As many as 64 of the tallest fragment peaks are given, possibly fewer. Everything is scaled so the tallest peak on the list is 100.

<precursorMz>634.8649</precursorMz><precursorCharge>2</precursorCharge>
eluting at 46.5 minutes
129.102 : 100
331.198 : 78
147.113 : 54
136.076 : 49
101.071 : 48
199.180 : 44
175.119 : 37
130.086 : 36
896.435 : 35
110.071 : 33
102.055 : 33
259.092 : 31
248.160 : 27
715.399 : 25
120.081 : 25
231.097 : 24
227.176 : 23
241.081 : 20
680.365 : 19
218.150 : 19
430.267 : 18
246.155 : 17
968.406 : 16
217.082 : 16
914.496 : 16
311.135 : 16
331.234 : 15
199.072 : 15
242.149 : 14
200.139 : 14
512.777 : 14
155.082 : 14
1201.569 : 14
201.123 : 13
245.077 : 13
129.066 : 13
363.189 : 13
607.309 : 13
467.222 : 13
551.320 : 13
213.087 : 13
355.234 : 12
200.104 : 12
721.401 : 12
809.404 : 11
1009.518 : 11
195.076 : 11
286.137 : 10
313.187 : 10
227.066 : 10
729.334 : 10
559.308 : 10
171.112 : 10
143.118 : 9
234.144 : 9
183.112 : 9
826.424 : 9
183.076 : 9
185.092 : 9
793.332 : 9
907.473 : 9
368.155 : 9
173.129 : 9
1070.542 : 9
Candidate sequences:
1. LLQAQGVEVPSK (very high, 99%)
PTMs: none; Formula: C56H97N15O18; Monoisotopic mass: 1267.7136 Da; Mass error: +1.3 ppm; Explained intensity: 42%; Bond coverage: 8 of 11; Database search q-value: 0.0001; Source protein: Eukaryotic translation initiation factor 5B (EIF5B, O60841); Location: 425-436; Species: Homo sapiens
Peak annotations: 147.113 = y1, 234.144 = y2, 331.198 = y3, 430.267 = y4, 559.308 = y5, 715.399 = y7, 914.496 = y9, 227.176 = b2, 355.234 = b3, 129.102 = y1-H2O, 130.086 = y1-NH3, 313.187 = y3-H2O, 826.424 = y8-NH3, 512.777 = y10-H2O²⁺, 199.180 = a2, 101.071 = immonium Q, 102.055 = immonium E
Probably mixed in: EELSEEGYLAK [z=2] - 218.150 = y2, 259.092 = b2, 331.234 = y3, 551.320 = y5, 680.365 = y6, 809.404 = y7, 896.435 = y8, 1009.518 = y9

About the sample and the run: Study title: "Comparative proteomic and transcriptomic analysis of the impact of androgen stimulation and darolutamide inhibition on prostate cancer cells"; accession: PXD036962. The sample derives from Homo sapiens. Androgen-sensitive VCaP prostate cancer cells were stimulated with the synthetic androgen R1881 and treated with the AR antagonist darolutamide, and profiled by label-free proteomics at two time points. The study compares protein responses with transcript responses to androgen stimulation and AR inhibition. The sample: strain: VCaP; material: prostate cancer cell line. For digestion, trypsin was used. MS instrument: Q Exactive Plus | fragmentation: HCD.